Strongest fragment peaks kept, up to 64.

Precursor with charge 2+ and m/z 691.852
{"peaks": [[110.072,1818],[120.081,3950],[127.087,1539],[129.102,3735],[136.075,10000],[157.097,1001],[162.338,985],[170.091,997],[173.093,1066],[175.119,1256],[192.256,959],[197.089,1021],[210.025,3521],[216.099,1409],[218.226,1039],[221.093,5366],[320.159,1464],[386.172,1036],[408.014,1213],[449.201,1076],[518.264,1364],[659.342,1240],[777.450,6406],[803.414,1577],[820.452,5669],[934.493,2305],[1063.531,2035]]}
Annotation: 820.452 is y6 | 934.493 is y7 | 1063.531 is y8 | 221.093 is b2 | 320.159 is b3 | 449.201 is b4 | 129.102 is y1-H2O | 157.097 is internal-GV | 136.075 is Imm-Y
Suggested sequence: YGVENPYEK[Carbamyl]LK
Certainty: 35%

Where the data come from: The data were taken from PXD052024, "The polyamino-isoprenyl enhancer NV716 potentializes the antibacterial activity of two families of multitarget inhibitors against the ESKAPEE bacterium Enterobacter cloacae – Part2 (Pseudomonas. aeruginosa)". Biological source: Pseudomonas aeruginosa BWHPSA046. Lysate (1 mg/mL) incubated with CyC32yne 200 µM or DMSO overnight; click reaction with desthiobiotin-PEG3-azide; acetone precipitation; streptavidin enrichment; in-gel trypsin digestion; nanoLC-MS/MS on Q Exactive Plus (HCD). The sample: strain: PAO1; material: total cell lysate; extract: streptavidin enrichment of desthiobiotin-clicked proteins. The protein sample was treated with trypsin for digestion. The instrument in this experiment was Q Exactive Plus. Charge deconvolution was applied to those fragments whose charge was readable.